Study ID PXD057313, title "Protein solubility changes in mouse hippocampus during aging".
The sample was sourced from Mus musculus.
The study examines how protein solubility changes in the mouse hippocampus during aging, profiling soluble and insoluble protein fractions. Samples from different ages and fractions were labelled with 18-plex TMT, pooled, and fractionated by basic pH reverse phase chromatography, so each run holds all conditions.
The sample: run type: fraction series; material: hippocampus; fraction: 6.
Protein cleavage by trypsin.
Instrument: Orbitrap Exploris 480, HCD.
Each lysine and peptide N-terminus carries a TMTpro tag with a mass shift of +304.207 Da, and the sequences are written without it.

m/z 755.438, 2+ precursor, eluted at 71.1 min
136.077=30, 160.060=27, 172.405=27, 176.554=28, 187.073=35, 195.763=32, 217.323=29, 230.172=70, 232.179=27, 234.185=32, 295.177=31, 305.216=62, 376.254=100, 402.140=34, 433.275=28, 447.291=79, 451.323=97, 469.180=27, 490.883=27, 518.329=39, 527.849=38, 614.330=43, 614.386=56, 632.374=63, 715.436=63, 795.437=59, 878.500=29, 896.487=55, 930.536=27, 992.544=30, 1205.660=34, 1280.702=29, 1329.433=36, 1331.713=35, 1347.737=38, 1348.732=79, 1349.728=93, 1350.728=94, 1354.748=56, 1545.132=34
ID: AAANYTYK
Confidence: near certain
Close rivals: n/a
PTMs: only the fixed ones | Chemical formula: C57[13C]14H110N12[15N]4O19 | Explained intensity: 41% | Bond coverage: 7 of 7 | Protein match: Mastermind like transcriptional coactivator 2 (Maml2, F6U238) | Position in protein: 507-514 | Taxon: Mus musculus | Stretches of unproven order: none
Assigned peaks:
136.077=30 = imm(Y), 160.060=27 = ?, 172.405=27 = ?, 176.554=28 = ?, 187.073=35 = ?, 195.763=32 = ?, 217.323=29 = ?, 230.172=70 = ?, 232.179=27 = ?, 234.185=32 = ?, 295.177=31 = ?, 305.216=62 = cleaved tag, 376.254=100 = b1, 402.140=34 = ?, 433.275=28 = ?, 447.291=79 = b2, 451.323=97 = y1, 469.180=27 = ?, 490.883=27 = ?, 518.329=39 = b3, 527.849=38 = ?, 614.330=43 = ?, 614.386=56 = y2, 632.374=63 = b4, 715.436=63 = y3, 795.437=59 = b5, 878.500=29 = y4, 896.487=55 = b6, 930.536=27 = ?, 992.544=30 = y5, 1205.660=34 = ?, 1280.702=29 = ?, 1329.433=36 = ?, 1331.713=35 = ?, 1347.737=38 = ?, 1348.732=79 = ?, 1349.728=93 = ?, 1350.728=94 = ?, 1354.748=56 = ?, 1545.132=34 = ?